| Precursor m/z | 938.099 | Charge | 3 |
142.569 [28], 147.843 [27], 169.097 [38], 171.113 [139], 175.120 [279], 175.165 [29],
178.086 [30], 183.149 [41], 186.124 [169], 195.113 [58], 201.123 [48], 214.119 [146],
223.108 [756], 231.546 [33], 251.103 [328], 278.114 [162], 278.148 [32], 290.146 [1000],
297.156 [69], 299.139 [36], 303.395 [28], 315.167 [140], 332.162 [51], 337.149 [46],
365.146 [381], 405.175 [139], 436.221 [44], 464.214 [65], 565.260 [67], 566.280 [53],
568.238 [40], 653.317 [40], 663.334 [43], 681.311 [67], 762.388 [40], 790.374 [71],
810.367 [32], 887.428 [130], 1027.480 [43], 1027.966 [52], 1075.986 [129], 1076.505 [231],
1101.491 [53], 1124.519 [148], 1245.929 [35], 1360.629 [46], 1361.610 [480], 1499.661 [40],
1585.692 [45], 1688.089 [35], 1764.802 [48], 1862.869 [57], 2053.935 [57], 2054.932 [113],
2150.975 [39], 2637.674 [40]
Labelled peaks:
175.120 y1+
186.124 NV-CO internal
195.113 PP internal
201.123 VT internal
214.119 NV internal
223.108 a2+
251.103 b2+
278.114 YN internal
290.146 y2+
297.156 NVT-H2O internal
315.167 NVT internal
332.162 y5-H2O++
337.149 a3+
365.146 b3+
405.175 y3+
436.221 a4+
464.214 b4+
565.260 b5+
566.280 PPIEE internal
568.238 y4+
653.317 PPIEES internal
663.334 PPPIEE internal
810.367 y6+
1075.986 y17++
1101.491 y8+
1124.519 y18++
1361.610 y10+
1585.692 y12+
2053.935 y16+
2054.932 y16+ isotope
2150.975 y17+
Hits:
* SYNVTPPPIEESHPYYQEIYN(+0.98)DR (0.99)
Calculated mass: 2811.2664 Da | Share of listed intensity explained: 79% | Cleavages seen: 14 of 22 | Protein: Bisphosphoglycerate mutase (BPGM, P07738) | Protein's organism: Homo sapiens

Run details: Taxon: Homo sapiens. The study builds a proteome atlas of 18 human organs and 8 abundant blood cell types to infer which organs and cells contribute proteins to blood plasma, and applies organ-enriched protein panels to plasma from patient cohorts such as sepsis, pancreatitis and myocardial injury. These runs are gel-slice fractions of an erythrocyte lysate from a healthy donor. The peptides result from digestion with trypsin. Fragmentation: HCD; instrument: Q Exactive.